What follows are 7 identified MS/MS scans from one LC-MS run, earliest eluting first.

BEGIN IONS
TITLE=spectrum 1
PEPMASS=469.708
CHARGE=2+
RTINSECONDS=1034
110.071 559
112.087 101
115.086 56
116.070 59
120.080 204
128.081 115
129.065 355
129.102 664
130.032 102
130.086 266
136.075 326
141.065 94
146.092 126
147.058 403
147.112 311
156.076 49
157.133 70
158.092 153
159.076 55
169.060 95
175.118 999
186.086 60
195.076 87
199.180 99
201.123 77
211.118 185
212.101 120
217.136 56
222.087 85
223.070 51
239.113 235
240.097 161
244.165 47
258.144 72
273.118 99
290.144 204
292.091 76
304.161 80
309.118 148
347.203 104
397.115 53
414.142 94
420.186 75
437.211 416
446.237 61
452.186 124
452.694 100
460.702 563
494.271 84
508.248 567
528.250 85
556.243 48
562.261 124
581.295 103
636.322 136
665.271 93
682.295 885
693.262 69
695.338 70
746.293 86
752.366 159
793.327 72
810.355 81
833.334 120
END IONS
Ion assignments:
175.118	y1
290.144	y2
437.211	y3
508.248	y4
682.295	y5
810.355	y6
158.092	y1-NH3
273.118	y2-NH3
420.186	y3-NH3
665.271	y5-NH3
793.327	y6-NH3
239.113	b2-H2O
240.097	b2-NH3
414.142	b3-NH3
746.293	b6-H2O
460.702	parent-H2O 2+
112.087	imm. R-NH3
120.080	imm. F
Candidates:
1) QQC[+71.0371]AFDR, highly likely, 90%

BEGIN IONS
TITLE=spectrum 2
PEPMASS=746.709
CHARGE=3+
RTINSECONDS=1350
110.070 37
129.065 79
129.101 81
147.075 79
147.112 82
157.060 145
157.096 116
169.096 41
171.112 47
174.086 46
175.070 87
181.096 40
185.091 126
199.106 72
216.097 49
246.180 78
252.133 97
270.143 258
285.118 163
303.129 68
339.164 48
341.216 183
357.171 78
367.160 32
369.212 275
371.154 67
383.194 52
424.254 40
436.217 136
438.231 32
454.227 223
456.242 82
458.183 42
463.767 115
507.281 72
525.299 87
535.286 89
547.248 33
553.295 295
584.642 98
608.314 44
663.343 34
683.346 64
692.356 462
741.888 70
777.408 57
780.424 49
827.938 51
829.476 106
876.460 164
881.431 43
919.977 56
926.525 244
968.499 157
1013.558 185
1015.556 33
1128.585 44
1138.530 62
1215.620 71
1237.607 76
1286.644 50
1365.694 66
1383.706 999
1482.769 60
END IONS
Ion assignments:
147.112	y1
246.180	y2
829.476	y7
926.525	y8
463.767	y8 2+
1013.558	y9
507.281	y9 2+
1128.585	y10
1215.620	y11
608.314	y11 2+
1286.644	y12
1383.706	y13
692.356	y13 2+
1482.769	y14
741.888	y14 2+
777.408	y15 2+
827.938	y16 2+
876.460	y17 2+
919.977	y18 2+
968.499	y19 2+
175.070	b2
303.129	b3
129.101	y1-H2O
1365.694	y13-H2O
683.346	y13-H2O 2+
157.060	b2-H2O
285.118	b3-H2O
147.075	a2
157.096	internal-PS-CO
169.096	internal-PA
171.112	internal-AV
181.096	internal-PT-H2O
185.091	internal-PS
199.106	internal-PT
216.097	internal-SQ
252.133	internal-PTA-H2O
270.143	internal-PTA
369.212	internal-PTAV
371.154	internal-PASD
424.254	internal-PPTK
454.227	internal-PSPTA
458.183	internal-PASDS
553.295	internal-PSPTAV
Candidates:
1) SSQPSPTAVPASDSPPTKQEVK, almost certain, 99%
Monoisotopic mass: 2237.1176 Da

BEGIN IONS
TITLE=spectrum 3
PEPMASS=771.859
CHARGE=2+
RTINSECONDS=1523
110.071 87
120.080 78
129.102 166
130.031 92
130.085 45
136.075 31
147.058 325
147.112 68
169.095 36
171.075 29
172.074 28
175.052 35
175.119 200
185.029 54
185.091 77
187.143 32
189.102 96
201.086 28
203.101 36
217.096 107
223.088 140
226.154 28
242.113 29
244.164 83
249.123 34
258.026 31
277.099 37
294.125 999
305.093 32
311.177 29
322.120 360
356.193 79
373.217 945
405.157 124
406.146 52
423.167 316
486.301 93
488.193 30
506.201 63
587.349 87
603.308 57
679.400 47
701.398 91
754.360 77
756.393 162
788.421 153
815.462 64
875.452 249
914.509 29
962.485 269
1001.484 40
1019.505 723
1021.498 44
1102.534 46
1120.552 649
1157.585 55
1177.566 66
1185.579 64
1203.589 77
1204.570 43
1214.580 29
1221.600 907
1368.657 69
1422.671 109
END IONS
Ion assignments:
175.119	y1
373.217	y3
486.301	y4
587.349	y5
788.421	y7
875.452	y8
962.485	y9
1019.505	y10
1120.552	y11
1221.600	y12
1368.657	y13
322.120	b2
423.167	b3
356.193	y3-NH3
1102.534	y11-H2O
1203.589	y12-H2O
1204.570	y12-NH3
405.157	b3-H2O
506.201	b4-H2O
147.058	a1
294.125	a2
185.091	internal-TT-H2O
203.101	internal-TT
249.123	internal-FT
120.080	imm. F
Candidates:
1) C[+71.0371]FTTGSSSNTIPTR, highly likely, 90%

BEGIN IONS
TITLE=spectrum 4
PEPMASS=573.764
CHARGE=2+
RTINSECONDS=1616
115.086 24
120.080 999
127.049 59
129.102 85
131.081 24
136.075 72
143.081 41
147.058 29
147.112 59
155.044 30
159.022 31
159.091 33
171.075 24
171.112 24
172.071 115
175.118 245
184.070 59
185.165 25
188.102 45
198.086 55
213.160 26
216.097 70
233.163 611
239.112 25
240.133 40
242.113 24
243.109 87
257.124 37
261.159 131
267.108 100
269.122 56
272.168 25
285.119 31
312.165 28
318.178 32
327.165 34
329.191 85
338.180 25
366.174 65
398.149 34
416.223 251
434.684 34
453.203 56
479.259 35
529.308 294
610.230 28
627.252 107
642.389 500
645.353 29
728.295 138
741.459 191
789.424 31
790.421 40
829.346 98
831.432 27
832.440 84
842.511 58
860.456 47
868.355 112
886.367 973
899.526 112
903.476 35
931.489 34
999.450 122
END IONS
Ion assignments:
175.118	y1
453.203	y3
627.252	y4
728.295	y5
829.346	y6
886.367	y7
999.450	y8
261.159	b2
318.178	b3
610.230	y4-NH3
868.355	y7-H2O
434.684	y7-H2O 2+
233.163	a2
171.112	internal-LG
120.080	imm. F
136.075	imm. Y
Candidates:
1) FLGTTC[+71.0371]YDR, highly likely, 90%

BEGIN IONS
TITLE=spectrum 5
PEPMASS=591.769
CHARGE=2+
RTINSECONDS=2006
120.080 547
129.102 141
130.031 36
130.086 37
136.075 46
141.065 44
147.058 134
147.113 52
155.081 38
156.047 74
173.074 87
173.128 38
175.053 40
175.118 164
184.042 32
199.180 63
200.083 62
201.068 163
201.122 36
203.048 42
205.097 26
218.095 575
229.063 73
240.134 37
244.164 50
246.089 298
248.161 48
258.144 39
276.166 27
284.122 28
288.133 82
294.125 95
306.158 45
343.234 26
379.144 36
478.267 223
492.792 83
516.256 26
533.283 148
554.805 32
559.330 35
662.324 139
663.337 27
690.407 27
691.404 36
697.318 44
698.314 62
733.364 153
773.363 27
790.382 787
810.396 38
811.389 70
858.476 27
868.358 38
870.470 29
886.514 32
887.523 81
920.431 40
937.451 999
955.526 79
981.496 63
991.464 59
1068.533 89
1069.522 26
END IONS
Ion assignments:
175.118	y1
306.158	y2
533.283	y4
662.324	y5
733.364	y6
790.382	y7
937.451	y8
246.089	b2
516.256	y4-NH3
773.363	y7-NH3
920.431	y8-NH3
218.095	a2
205.097	internal-FG
379.144	internal-C[+71.0371]FG
120.080	imm. F
Candidates:
1) AC[+71.0371]FGAENLMR, highly likely, 90%

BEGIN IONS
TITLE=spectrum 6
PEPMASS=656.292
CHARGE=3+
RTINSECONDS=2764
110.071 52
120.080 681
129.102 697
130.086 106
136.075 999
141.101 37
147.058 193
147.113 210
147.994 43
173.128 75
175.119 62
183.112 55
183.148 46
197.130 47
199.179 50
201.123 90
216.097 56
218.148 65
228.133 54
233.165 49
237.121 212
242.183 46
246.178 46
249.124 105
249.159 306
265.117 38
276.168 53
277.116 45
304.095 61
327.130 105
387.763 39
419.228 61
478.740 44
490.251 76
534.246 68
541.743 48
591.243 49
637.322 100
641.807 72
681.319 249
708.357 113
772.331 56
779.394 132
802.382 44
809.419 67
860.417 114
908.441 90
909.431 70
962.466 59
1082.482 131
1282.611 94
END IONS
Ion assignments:
147.113	y1
246.178	y2
490.251	y4
637.322	y5
708.357	y6
779.394	y7
908.441	y8
1082.482	y9
541.743	y9 2+
265.117	b2
129.102	y1-H2O
130.086	y1-NH3
591.243	b6-H2O
237.121	a2
304.095	internal-C[+71.0371]E
120.080	imm. F
136.075	imm. Y
Candidates:
1) TYDAASYIC[+71.0371]EAAFDEVK, highly likely, 90%

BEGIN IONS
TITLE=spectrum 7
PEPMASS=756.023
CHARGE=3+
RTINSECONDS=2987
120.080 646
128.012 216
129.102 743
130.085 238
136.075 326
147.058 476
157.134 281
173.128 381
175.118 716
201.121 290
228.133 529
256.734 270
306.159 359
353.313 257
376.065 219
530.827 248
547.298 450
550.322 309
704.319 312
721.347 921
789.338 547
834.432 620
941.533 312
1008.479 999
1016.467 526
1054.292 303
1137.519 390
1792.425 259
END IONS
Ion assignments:
175.118	y1
306.159	y2
547.298	y4
721.347	y5
834.432	y6
1008.479	y7
1137.519	y8
228.133	b2
1016.467	b9
704.319	y5-NH3
Candidates:
1) VQLKDMGEDLEC[+71.0371]LC[+71.0371]QIMR, highly likely, 90%

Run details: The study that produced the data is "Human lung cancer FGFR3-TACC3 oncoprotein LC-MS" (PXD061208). Taxon: Homo sapiens. RIPA lysis, anti-FLAG M2 bead immunoprecipitation, FASP trypsin digestion; nanoLC (C18, 60 min gradient) on Orbitrap Exploris 480 with FAIMS (-40/-60 V), DDA HCD, label-free. Experimental condition: strain: A549; material: cell lysate immunoprecipitate; extract: anti-FLAG immunoprecipitation. Proteins were digested with trypsin. MS2 spectra: HCD, acquired on Orbitrap Exploris 480.